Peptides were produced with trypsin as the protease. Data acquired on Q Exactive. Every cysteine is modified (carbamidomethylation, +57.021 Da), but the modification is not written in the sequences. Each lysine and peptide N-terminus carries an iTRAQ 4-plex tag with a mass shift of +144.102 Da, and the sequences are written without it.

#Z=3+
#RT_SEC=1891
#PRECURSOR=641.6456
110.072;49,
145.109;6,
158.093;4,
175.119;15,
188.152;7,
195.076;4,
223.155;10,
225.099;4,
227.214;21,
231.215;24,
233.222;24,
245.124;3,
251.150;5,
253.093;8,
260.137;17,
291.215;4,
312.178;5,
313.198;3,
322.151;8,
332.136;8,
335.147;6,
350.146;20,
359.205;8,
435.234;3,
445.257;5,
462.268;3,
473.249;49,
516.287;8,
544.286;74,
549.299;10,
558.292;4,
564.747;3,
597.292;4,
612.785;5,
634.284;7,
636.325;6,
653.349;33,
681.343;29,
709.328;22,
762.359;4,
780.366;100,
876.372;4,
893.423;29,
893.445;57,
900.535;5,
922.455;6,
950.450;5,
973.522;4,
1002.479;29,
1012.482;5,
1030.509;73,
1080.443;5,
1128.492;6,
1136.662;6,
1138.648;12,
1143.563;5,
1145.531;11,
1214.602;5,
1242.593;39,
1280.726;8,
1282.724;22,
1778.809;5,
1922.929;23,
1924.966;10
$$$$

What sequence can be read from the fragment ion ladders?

The 3+ precursor at m/z 641.6456 corresponds to a neutral mass of 1921.915 Da.

y series | from C-terminus | start H2O + H+ (19.018):
y1 175.119: +156.101 = R
y ion 462.268: +287.149 = maybe M + R; order not shown
y ion 549.299: +87.031 = S
y ion 709.328: +160.029 = C(+57.02)
y ion 780.366: +71.038 = A
y ion 893.445: +113.079 = L/I
y ion 1030.509: +137.064 = H
y ion 1145.531: +115.022 = D
y ion 1242.593: +97.062 = P
Intact peptide (MH+) less the final y ion: 680.33 = an unresolved gap

b ions read from the N-terminal end; the starting point is a proton (1.007):
b1 260.137: +259.130 = D with the terminal +144.10
b2 359.205: +99.068 = V
b3 473.249: +114.044 = N
b4 544.286: +71.037 = A
b5 681.343: +137.057 = H
b7 893.423: +212.080 = maybe D + P; order not shown
b9 1143.563: +250.140 = maybe H + L/I; order not shown
b10 1214.602: +71.039 = A

From these steps alone: DVNAHPDHLACS[287.149 Da]R. I and L are not distinguished.

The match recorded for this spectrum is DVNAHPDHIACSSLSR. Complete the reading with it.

The gap of 287.149 is SLS, calculated 287.148.
Total: 1921.919 Da calculated, 1921.915 Da from the precursor.

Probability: 99%
Annotation: 110.072: imm. H, 145.109: whole tag, 158.093: y1-NH3, 175.119: y1, 223.155: HI-CO internal, 225.099: DH-CO internal, 245.124: y2-NH3, 251.150: HI internal, 253.093: DH internal, 260.137: b1, 350.146: HPD internal, 359.205: b2, 445.257: a3, 462.268: y4, 473.249: b3, 516.287: a4, 544.286: b4, 549.299: y5, 653.349: a5, 681.343: b5, 709.328: y6, 762.359: y7-H2O, 780.366: y7, 893.423: b7, 893.445: y8, 1012.482: b8-H2O, 1030.509: y9, 1143.563: b9, 1145.531: y10, 1214.602: b10, 1242.593: y11, 1922.929: precursor